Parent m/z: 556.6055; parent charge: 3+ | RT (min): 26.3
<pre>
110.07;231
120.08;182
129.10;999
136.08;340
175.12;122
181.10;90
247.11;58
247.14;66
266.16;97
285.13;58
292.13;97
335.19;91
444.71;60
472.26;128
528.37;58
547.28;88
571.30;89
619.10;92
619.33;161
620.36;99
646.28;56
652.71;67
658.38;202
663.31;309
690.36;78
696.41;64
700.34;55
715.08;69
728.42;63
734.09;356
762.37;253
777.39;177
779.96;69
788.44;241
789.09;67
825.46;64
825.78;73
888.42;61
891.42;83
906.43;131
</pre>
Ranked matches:
1) KYQEGGVESAFHKTS, 99%
Chemical formula: C73H110N20O25
Calculated monoisotopic mass: 1666.7951 Da
Bonds covered: 7 of 14
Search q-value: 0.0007
Ion assignments: imm H at 110.07, imm F at 120.08, imm Y at 136.08, internal HK at 266.16, internal FH at 285.13, internal YQ at 292.13, y3+ at 335.19, y8-H2O++ at 444.71, y4+ at 472.26, y5+ at 619.33, b6-NH3+ at 646.28, b6+ at 663.31, y6+ at 690.36, b7+ at 762.37, y7+ at 777.39, y8-H2O+ at 888.42, b8+ at 891.42, y8+ at 906.43

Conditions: Species listed for the study: Escherichia coli and Homo sapiens. The study asks whether proteasome-derived peptides act as antimicrobial defense peptides and how proteasome composition changes during bacterial infection. A549 lung epithelial cells were infected with Salmonella enterica for 1 or 4 hours in triplicate and analysed by whole-cell shotgun proteomics, peptidomics of proteasome-derived peptides (MAPP) and proteasome pull-down proteomics. Recorded for this sample: strain: A549; material: cells. The peptides were measured without protease digestion. MS/MS on Orbitrap Exploris 480, fragmentation by HCD.